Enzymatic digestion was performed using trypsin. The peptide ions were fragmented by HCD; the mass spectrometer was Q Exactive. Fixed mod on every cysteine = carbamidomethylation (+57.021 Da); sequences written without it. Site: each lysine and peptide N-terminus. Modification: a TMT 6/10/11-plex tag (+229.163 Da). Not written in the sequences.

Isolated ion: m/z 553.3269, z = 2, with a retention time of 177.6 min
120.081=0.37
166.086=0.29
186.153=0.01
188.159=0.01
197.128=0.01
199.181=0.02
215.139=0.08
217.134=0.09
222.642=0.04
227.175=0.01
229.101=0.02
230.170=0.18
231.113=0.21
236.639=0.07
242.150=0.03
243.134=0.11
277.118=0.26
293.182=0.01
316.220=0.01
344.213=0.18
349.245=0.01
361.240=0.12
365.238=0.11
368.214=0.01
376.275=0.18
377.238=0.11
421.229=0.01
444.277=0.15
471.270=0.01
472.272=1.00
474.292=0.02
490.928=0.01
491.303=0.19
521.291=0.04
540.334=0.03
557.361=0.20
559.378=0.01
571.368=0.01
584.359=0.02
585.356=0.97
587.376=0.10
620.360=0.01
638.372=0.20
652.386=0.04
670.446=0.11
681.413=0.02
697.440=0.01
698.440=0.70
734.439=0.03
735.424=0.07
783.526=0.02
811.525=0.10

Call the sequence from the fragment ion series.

The neutral mass is 1104.639 Da for the 2+ precursor at m/z 553.3269.

b series, read from the N-terminus, beginning at a proton (1.007):
b1 344.213: +343.206 = N with the terminal +229.16
b2 472.272: +128.059 = Q
b3 585.356: +113.084 = L/I
b4 698.440: +113.084 = L/I
b5 811.525: +113.085 = L/I
From the end of the b ladder to the whole peptide (MH+, less water): 276.11 = possibly E + F (order not shown)

The steps fix NQLLL[276.11], where a mass stands for residues that they leave open. L = Leu or Ile.

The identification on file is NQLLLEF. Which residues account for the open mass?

276.11: EF, 276.111 by calculation
The peptide's calculated mass is 1104.638 Da.

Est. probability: 99%
Labelled peaks:
| m/z | ion |
|---|---|
| 472.272 | b2+ |
| 585.356 | b3+ |
| 698.440 | b4+ |
| 120.081 | F immonium |
| 166.086 | y1+ |
| 277.118 | y2-H2O+ |
| 557.361 | a3+ |
| 344.213 | b1+ |
| 230.170 | whole tag |
| 444.277 | a2+ |
| 243.134 | internal LE |
| 670.446 | a4+ |
| 811.525 | b5+ |
| 215.139 | internal LE-CO |
| 242.150 | internal QL |
| 783.526 | a5+ |
| 199.181 | internal LL-CO |
| 681.413 | b4-NH3+ |
| 227.175 | internal LL |
| 316.220 | a1+ |